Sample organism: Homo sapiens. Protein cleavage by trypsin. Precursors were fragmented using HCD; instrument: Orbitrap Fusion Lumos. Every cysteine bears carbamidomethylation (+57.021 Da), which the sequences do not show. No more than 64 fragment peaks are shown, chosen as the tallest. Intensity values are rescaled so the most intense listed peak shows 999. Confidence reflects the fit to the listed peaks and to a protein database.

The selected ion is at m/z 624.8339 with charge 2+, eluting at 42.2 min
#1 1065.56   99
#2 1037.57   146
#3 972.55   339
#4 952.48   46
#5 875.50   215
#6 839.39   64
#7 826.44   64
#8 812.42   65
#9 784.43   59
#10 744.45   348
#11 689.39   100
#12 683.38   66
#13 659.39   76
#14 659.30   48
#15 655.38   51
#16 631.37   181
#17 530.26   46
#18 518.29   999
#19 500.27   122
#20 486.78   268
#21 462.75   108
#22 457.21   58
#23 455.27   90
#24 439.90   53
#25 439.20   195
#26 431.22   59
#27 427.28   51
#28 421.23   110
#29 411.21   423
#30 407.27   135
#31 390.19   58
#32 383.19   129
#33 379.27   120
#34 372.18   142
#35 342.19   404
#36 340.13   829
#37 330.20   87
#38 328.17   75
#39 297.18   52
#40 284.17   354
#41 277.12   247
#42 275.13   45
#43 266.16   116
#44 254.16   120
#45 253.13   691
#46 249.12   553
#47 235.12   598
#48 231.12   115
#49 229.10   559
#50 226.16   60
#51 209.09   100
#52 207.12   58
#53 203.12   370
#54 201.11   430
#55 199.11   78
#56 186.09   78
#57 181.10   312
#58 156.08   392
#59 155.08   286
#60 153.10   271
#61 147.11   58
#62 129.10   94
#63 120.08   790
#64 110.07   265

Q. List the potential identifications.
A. FEPMLIPHHK
Chance of being right: 0.99
Lower-ranked matches: none found

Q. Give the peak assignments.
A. 518.29 is y4; 120.08 is imm(F); 249.12 is a2; 342.19 is internal PML; 284.17 is y2; 744.45 is y6; 972.55 is y8; 486.78 is y8++; 110.07 is imm(H); 277.12 is b2; 875.50 is y7; 631.37 is y5; 372.18 is internal PHH; 500.27 is y4-H2O; 266.16 is y2-H2O; 421.23 is y3; 689.39 is internal PMLIPH; 129.10 is y1-H2O; 455.27 is internal PMLI; 147.11 is y1

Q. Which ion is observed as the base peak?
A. m/z 518.29 is labelled y4, which refers to the last 4 residues (PHHK), charge 1+.

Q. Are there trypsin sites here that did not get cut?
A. Zero.